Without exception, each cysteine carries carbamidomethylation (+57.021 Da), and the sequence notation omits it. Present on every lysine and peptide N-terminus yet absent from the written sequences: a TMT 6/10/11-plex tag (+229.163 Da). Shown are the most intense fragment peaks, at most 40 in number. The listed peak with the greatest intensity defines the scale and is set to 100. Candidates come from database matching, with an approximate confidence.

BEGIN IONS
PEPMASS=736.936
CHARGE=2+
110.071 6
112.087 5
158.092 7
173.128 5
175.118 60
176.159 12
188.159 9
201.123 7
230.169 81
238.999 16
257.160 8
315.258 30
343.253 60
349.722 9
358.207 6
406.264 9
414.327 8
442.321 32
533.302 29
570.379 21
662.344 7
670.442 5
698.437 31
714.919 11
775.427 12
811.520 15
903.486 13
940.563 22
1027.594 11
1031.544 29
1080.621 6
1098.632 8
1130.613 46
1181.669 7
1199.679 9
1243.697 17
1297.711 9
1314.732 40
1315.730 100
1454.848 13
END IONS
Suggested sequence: LVQQLESATVR [99%]
PTMs: only the fixed ones
Calculated monoisotopic mass: 1471.8561 Da
Matched intensity: 70%
Cleavages seen: 10 of 10
Species: Nematostella vectensis
Neutral mass: 1471.857 Da
Matched peaks: y1 +R 175.118, y5 533.302, y6 +E 662.344, y7 +L 775.427, y8 +Q 903.486, y9 +Q 1031.544, y10 +V 1130.613, b1 +L 343.253, b2 +V 442.321, b3 +Q 570.379, b4 +Q 698.437, b5 +L 811.520, b6 +E 940.563, b7 +S 1027.594, b8 +A 1098.632, b9 +T 1199.679, y1-NH3 158.092, y2-NH3 257.160, y3-NH3 358.207, b8-H2O 1080.621, b9-H2O 1181.669, a1 315.258, a2 414.327, a4 670.442, TV-CO internal 173.128, TV internal 201.123, imm(R-NH3) 112.087, intact tag 230.169

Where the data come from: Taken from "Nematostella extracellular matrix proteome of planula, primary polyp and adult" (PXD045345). The analysed material came from Nematostella vectensis. The study defines the extracellular matrix proteome (matrisome) of the sea anemone Nematostella vectensis and how it changes across life stages. Decellularized mesoglea from planula larvae (3 dpf), primary polyps (10 dpf) and adults was analysed in biological triplicates by TMT9plex quantitative proteomics with high pH fractionation. Experimental condition: material: decellularized mesoglea (extracellular matrix). Proteins were proteolysed with trypsin. Recorded on Q Exactive.